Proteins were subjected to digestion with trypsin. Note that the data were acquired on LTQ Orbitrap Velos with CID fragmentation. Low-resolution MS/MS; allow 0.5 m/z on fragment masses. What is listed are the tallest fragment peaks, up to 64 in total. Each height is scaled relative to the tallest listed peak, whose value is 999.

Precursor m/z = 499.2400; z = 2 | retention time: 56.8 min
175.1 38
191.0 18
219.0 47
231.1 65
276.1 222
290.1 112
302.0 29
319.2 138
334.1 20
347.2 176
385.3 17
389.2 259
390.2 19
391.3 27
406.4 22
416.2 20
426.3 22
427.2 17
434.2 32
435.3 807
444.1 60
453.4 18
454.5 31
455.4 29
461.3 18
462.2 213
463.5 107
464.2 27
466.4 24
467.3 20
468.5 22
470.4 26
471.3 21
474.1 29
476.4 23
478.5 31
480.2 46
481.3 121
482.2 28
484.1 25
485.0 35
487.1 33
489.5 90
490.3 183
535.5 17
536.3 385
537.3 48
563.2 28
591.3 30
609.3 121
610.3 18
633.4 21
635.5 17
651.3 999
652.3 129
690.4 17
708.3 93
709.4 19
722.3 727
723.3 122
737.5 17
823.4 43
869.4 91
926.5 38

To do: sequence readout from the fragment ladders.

In neutral form, the 2+ precursor at m/z 499.2400 has a mass of 996.465 Da.

Reading the y ions from the C-terminus, with water plus a proton (19.018) as the start:
y1 175.1: +156.1 = R
y2 290.1: +115.0 = D
y3 389.2: +99.1 = V
y4 536.3: +147.1 = F
y5 651.3: +115.0 = D
y6 722.3: +71.0 = A
y7 869.4: +147.1 = F
y8 926.5: +57.1 = G
From: last y ion; to: whole peptide (MH+); difference: 71.0 = A

In the b series, reading runs from the N-terminus and begins at a proton (1.007):
b ion 276.1: +275.1 = tentatively F + K/Q, or K/Q + M(+15.99), order unknown
b ion 347.2: +71.1 = A
b ion 462.2: +115.0 = D
b ion 609.3: +147.1 = F
b ion 708.3: +99.0 = V
b ion 823.4: +115.1 = D
From the end of the b ladder to the whole peptide (MH+, less water): 156.1 = R

matched_peptide = AGFADFVDR; calculated_mass = 996.466 Da.

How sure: 0.99
Fragment ions: y1 +R (175.1), y2 +D (290.1), y3 +V (389.2), y4 +F (536.3), y5 +D (651.3), y6 +A (722.3), y7 +F (869.4), y7^2+ (435.3), y8 +G (926.5), b3 +AGF (276.1), b4 +A (347.2), b5 +D (462.2), b6 +F (609.3), b7 +V (708.3), b8 +D (823.4), y5-H2O (633.4), b5-H2O (444.1), b6-H2O (591.3), a4 (319.2), a5 (434.2), precursor-H2O^2+ (490.3), y3 isotope (390.2), y4 isotope (537.3), b6 isotope (610.3), y5 isotope (652.3), b7 isotope (709.4), y6 isotope (723.3)